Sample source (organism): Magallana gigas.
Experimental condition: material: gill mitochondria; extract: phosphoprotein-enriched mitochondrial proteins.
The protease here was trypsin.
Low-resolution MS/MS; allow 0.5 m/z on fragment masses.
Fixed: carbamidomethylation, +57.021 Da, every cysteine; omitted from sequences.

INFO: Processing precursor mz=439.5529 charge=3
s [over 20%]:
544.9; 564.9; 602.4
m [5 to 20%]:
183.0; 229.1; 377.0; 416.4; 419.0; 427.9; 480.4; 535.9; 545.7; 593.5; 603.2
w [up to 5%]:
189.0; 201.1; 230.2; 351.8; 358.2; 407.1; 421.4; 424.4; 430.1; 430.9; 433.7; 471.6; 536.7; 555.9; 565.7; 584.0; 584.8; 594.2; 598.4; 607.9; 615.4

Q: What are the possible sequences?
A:
- LDEQEIERER [almost certain, 99%]

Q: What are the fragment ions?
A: y5^2+ 351.8, y6^2+ 416.4, y7^2+ 480.4, y8^2+ 544.9, y9^2+ 602.4, b2 229.1, y8-H2O^2+ 535.9, a2 201.1, prec-H2O^3+ 433.7

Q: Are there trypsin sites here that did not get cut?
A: 1, namely after R8.

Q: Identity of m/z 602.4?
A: m/z 602.4 is y9^2+: the last 9 residues (DEQEIERER), charge 2+.

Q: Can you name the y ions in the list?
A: y5, y6, y7, y8 and y9.